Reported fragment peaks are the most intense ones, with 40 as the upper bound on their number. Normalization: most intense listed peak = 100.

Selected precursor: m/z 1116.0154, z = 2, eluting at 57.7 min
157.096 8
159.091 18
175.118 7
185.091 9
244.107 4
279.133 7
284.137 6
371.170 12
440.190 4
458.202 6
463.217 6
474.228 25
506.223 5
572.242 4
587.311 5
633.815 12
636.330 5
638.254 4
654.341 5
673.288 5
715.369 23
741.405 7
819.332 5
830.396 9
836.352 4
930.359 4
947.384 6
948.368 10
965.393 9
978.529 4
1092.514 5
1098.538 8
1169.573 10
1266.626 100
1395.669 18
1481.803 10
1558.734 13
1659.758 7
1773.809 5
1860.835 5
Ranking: none found

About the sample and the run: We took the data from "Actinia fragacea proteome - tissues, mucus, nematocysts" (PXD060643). Sampled organism(s): Actinia fragacea. The sample: extract: SDT buffer protein extract, trypsin digest. Proteins were digested with trypsin. Tandem mass spectra were obtained on Q Exactive HF.